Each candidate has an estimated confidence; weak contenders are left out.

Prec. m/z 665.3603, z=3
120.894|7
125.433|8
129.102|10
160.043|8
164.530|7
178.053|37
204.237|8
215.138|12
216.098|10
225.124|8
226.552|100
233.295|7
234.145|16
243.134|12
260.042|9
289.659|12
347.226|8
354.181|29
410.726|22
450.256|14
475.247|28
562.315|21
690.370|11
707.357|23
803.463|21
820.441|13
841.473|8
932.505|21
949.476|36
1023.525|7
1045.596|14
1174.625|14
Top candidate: RHGVQELEIELQSQLSK
Probability: 99%
Next best: n/a
Chemical formula: C85H144N26O29
Calculated monoisotopic mass: 1993.0593 Da
Precursor mass error: -0.1 ppm
Share of listed intensity explained: 63%
Marked peaks: {"129.102": "y1-H2O", "215.138": "EL-CO internal", "216.098": "QS internal", "225.124": "EL-H2O internal", "234.145": "y2", "243.134": "EL internal", "289.659": "b5++", "347.226": "y3", "354.181": "b6++", "410.726": "b7++", "450.256": "b4", "475.247": "b8++", "562.315": "y5", "690.370": "y6", "707.357": "b6", "803.463": "y7", "820.441": "b7", "932.505": "y8", "949.476": "b8", "1045.596": "y9", "1174.625": "y10"}

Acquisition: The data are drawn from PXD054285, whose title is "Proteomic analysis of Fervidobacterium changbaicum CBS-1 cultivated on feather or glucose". Sampled organism(s): Fervidobacterium changbaicum. Sample conditions: strain: CBS-1; genome: CP026721. The protease used was trypsin. MS/MS acquired on Orbitrap Exploris 480.